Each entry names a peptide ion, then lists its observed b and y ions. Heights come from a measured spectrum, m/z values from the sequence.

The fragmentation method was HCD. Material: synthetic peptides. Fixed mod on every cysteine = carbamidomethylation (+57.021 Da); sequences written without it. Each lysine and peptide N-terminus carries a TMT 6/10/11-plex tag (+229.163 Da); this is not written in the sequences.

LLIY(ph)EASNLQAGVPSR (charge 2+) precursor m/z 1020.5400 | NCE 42
	[175.119,0.270] "y(1)"
	[262.151,0.030] "y(2)"
	[343.254,1.000] "b(1)"
	[359.204,0.440] "y(3)"
	[456.338,0.710] "b(2)"
	[458.272,0.060] "y(4)"
	[471.262,0.020] "y(9)++"
	[515.294,0.120] "y(5)"
	[569.422,0.300] "b(3)"
	[586.331,0.120] "y(6)"
	[714.389,0.070] "y(7)"
	[812.452,0.080] "b(4)"
	[827.473,0.060] "y(8)"
	[941.516,0.130] "y(9)"
	[1012.532,0.050] "b(6)"
	[1028.548,0.050] "y(10)"
	[1099.585,0.110] "y(11)"
	[1213.607,0.040] "b(8)"
	[1228.628,0.050] "y(12)"
	[1326.691,0.020] "b(9)"
	[1471.658,0.020] "y(13)"
	[1584.742,0.010] "y(14)"
	[1697.826,0.010] "y(15)"

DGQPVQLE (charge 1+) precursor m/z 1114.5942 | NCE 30
	[148.060,0.020] "y(1)"
	[345.197,0.290] "b(1)"
	[389.203,0.040] "y(3)"
	[402.219,0.100] "b(2)"
	[530.277,1.000] "b(3)"
	[585.324,0.170] "y(5)"
	[627.330,0.120] "b(4)"
	[726.398,0.390] "b(5)"
	[770.404,0.020] "y(7)"
	[854.457,0.440] "b(6)"
	[967.541,0.240] "b(7)"

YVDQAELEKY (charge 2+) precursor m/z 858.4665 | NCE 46
	[393.234,0.920] "b(1)"
	[492.302,0.240] "b(2)"
	[539.339,0.200] "y(2)"
	[607.329,1.000] "b(3)"
	[668.382,0.070] "y(3)"
	[735.387,0.320] "b(4)"
	[781.466,0.050] "y(4)"
	[806.425,0.180] "b(5)"
	[910.508,0.020] "y(5)"
	[935.467,0.170] "b(6)"
	[981.545,0.010] "y(6)"
	[1048.551,0.020] "b(7)"
	[1177.594,0.020] "b(8)"

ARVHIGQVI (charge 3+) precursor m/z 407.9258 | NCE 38
	[132.102,0.290] "y(1)"
	[229.158,0.040] "b(2)++"
	[231.170,0.040] "y(2)"
	[278.692,0.010] "b(3)++"
	[347.222,0.630] "b(4)++"
	[403.764,0.160] "b(5)++"
	[432.274,0.850] "b(6)++"
	[457.308,0.030] "b(2)"
	[496.304,1.000] "b(7)++"
	[545.838,0.020] "b(8)++"
	[556.377,0.030] "b(3)"
	[693.436,0.080] "b(4)"
	[863.541,0.090] "b(6)"
	[991.600,0.030] "b(7)"